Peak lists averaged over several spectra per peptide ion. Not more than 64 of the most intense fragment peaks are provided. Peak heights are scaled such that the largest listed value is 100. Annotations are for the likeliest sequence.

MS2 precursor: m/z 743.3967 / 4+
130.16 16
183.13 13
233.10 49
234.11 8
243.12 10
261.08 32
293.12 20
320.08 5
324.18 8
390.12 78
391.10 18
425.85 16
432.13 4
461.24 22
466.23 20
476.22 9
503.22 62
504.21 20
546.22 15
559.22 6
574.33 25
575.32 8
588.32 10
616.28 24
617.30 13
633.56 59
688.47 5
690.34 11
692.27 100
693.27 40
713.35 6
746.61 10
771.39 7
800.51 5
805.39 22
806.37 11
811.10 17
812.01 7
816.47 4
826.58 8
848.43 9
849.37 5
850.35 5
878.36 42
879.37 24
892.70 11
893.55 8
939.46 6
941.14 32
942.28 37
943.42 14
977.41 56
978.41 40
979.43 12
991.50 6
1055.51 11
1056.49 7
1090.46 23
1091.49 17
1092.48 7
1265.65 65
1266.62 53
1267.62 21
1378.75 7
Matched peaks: 466.23 y(4)+, 805.39 y(7)+, 1055.51 y(9)+, 1265.65 y(11)+, 633.56 y(11)++, 1378.75 y(12)+, 690.34 y(12)++, 746.61 y(13)++, 811.10 y(14)++, 892.70 y(15)++, 941.14 y(16)++, 320.08 b(3)+, 878.36 b(7)+, 977.41 b(8)+, 1090.46 b(9)+, 850.35 a(7)+, 546.22 b(5)-NH3+ or b(9)++, 692.27 y(6)+ or b(6)+, 942.28 y(8)+ or b(24)+++, 806.37 y(7)+ M+1, 879.37 b(7)+ M+1, 978.41 b(8)+ M+1, 1056.49 y(9)+ M+1, 1091.49 b(9)+ M+1, 1266.62 y(11)+ M+1
Peptide: YGVKDEWVLPYEIIPIIHIPEFGDK
Chance of being right: 0.99
Modified residues: none

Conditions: Species: Zea mays. Precursors were fragmented using HCD. Expect fragment mass errors of up to 0.5 m/z.